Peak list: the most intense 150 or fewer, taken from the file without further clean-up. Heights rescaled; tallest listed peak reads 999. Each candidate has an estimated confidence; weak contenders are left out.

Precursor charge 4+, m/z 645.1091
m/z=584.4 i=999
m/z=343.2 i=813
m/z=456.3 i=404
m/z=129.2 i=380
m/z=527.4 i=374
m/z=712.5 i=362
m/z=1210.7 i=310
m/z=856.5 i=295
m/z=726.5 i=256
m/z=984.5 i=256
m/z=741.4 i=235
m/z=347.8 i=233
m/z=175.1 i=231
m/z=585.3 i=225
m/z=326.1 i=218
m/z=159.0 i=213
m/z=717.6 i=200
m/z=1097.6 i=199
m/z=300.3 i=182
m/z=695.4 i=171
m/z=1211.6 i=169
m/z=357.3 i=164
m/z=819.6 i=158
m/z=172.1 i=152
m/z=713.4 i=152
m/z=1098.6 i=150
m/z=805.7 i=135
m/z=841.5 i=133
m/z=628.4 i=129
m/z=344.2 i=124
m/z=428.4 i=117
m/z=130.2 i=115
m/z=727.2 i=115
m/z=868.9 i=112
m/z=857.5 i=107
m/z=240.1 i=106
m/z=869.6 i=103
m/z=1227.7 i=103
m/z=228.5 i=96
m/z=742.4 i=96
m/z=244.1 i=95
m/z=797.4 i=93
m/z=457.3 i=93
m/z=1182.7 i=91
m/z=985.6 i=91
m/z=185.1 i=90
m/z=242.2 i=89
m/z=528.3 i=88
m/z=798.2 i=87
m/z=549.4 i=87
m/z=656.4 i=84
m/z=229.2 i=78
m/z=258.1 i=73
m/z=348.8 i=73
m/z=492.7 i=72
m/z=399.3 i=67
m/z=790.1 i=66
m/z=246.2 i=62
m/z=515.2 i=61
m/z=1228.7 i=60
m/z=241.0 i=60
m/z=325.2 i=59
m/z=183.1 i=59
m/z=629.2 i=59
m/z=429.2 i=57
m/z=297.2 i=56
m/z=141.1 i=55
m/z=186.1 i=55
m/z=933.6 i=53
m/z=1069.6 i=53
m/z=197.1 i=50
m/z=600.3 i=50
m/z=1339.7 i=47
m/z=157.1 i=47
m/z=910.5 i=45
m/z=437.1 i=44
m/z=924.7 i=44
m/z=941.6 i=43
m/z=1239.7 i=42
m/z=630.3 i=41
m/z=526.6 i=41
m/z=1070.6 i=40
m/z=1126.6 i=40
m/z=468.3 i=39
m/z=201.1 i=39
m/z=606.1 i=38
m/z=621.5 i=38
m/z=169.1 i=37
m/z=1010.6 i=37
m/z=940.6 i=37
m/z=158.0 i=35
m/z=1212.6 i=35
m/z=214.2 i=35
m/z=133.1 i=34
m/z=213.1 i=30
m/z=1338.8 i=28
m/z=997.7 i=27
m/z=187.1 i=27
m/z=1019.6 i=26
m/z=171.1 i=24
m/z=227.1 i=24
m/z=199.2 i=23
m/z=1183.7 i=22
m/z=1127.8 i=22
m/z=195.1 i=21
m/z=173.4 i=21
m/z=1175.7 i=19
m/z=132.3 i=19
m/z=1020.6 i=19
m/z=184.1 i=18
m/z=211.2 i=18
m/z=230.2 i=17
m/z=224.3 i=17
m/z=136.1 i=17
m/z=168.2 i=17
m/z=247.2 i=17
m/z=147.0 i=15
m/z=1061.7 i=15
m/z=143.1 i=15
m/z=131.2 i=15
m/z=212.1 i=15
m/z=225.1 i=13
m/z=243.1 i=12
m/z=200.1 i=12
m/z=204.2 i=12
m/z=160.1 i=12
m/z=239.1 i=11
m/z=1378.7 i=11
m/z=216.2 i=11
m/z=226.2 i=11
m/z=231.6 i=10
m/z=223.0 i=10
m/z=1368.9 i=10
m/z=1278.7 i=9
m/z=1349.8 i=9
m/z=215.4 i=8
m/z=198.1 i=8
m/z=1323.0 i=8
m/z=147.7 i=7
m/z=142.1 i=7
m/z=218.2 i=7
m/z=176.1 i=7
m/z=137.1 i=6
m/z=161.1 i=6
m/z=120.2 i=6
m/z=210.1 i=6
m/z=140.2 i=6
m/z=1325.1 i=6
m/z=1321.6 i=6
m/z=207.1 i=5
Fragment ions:
- y1, 175.1
- y2, 246.2
- y3, 343.2
- y3^2, 172.1
- y4, 456.3
- y5, 527.4
- y6, 584.4
- y7, 712.5
- y8, 841.5
- y9, 940.6
- y10, 1126.6
- y11, 1239.7
- y14^2, 797.4
- b2, 129.2
- b3, 244.1
- b5, 515.2
- b5^2, 258.1
- b6, 628.4
- b7, 741.4
- b8, 856.5
- b9, 984.5
- b9^2, 492.7
- b10, 1097.6
- b10^2, 549.4
- b11, 1210.7
- b11^2, 606.1
- b12, 1338.8
- b13^2, 726.5
- b14^2, 819.6
- b15^2, 868.9
- b16^2, 933.6
- b17^2, 997.7
- y1-H2O, 157.1
- y3-H2O, 325.2
- y3-NH3, 326.1
- y7-NH3, 695.4
- b13-H2O^2, 717.6
- a10, 1069.6
- imm W, 159.0
- y4 isotope, 457.3
- y5 isotope, 528.3
- y6 isotope, 585.3
- b6 isotope, 629.2
- y7 isotope, 713.4
- b7 isotope, 742.4
- b8 isotope, 857.5
- b9 isotope, 985.6
- b10 isotope, 1098.6
- b11 isotope, 1211.6
Suggested sequence: GADRDLLDQLLKLWVEQGALPAR 99%
Modifications: none
Calculated mass: 2576.4075 Da
Precursor error: -0.1 ppm

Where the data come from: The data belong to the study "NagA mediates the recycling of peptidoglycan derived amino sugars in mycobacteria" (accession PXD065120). Origin (species): Mycolicibacterium smegmatis. Conditions of this sample: material: whole cells; medium: Middlebrook 7H9; time: mid-exponential phase (OD600 0.8); genotype: wild type. The peptides come from proteins digested with trypsin. These spectra were measured on Orbitrap Fusion. Fragment m/z values are accurate only to about 0.5.